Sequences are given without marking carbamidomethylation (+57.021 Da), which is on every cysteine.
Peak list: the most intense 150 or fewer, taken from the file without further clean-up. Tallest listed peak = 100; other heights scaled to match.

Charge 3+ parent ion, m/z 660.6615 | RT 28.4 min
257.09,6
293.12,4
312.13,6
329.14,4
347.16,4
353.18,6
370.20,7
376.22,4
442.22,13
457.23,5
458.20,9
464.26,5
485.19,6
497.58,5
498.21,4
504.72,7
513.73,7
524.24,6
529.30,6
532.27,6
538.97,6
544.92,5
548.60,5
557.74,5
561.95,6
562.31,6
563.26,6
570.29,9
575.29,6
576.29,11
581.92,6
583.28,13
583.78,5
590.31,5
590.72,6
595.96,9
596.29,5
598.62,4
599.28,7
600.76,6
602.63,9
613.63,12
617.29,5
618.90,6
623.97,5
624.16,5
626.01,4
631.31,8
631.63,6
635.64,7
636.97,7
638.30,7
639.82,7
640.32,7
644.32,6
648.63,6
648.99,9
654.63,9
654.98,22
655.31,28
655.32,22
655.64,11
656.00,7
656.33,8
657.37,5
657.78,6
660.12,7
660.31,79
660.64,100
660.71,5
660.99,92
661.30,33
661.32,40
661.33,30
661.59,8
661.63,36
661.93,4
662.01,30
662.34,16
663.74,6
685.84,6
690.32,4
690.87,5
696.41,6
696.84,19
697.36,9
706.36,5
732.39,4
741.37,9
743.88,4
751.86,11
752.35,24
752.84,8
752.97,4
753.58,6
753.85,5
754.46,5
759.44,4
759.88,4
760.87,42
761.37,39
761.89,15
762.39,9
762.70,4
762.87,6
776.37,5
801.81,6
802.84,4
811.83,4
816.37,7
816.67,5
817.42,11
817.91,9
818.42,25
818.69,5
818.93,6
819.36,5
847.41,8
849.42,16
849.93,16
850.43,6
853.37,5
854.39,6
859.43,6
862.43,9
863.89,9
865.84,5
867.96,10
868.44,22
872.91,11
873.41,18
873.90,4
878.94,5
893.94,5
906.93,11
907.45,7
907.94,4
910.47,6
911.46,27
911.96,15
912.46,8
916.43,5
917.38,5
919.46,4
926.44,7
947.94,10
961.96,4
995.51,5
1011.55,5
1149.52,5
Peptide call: GTSTIQNIEQIDRGYER (near certain)
PTMs: none
Formula: C82H134N26O31
Calculated mass: 1978.9708 Da
Share of listed intensity explained: 24%
Backbone bonds with an ion: 8 of 16
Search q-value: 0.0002
Order taken from the database: G1-T2, E9-R13, G14-R17
Marked peaks:
760.87	y12^2
761.37	y12^2 iso1
655.31	parent-NH3^3 iso1
911.46	y15^2
752.35	y12-NH3^2
654.98	parent-NH3^3
655.32	parent-NH3^3 iso1
696.84	y11^2
911.96	y15^2 iso1
442.22	b5-H2O
583.28	y9^2
751.86	y12-H2O^2
817.42	y13^2
655.64	parent-NH3^3 iso2
867.96	y14^2
817.91	y13^2 iso1
570.29	b6-H2O
912.46	y15^2 iso2
631.31	y10-NH3^2
640.32	y10^2 iso1
639.82	y10^2
926.44	b9-H2O
859.43	y14-NH3^2
524.24	y4
583.78	y9^2 iso1
329.14	b4-H2O

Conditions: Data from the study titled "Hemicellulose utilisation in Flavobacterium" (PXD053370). The sample was prepared from Flavobacterium sp. F52. Conditions of this sample: material: whole cells; medium: minimal A medium with glucose. The protein sample was treated with trypsin for digestion. Instrument of acquisition: Orbitrap Fusion.